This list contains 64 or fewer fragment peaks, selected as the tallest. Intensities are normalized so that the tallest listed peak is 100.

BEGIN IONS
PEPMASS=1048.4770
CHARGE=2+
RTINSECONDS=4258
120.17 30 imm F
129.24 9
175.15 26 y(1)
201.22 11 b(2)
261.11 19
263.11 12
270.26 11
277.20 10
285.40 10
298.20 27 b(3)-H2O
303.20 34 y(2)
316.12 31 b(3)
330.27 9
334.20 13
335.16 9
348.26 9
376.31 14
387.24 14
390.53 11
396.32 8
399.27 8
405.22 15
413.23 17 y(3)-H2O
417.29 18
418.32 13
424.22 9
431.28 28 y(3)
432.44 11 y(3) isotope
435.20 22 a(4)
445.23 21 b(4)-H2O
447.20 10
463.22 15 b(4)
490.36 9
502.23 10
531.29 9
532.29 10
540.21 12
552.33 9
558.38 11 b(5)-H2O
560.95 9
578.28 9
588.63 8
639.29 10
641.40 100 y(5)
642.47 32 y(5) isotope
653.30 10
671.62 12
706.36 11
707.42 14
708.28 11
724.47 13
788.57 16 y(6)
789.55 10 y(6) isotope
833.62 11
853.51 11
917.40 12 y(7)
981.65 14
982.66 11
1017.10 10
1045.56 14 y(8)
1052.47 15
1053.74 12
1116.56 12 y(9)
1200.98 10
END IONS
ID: EADFLADAM[Oxidation]AQEM[Oxidation]PLQQR
Match probability: 0.99
PTMs: oxidation on M9 and oxidation on M13 | Molecular formula: C87H138N24O32S2 | Precursor mass error: +2.1 ppm | Cleavages seen: 11 of 17 | Residues whose order the peaks leave open: E1-A2, L5-M9, P14-L15

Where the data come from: Sampled organism(s): Salmonella phage SPN3US. The proteins were cleaved with trypsin. Spectra were acquired on Orbitrap Fusion Lumos. Fragment tolerance: 0.5 m/z.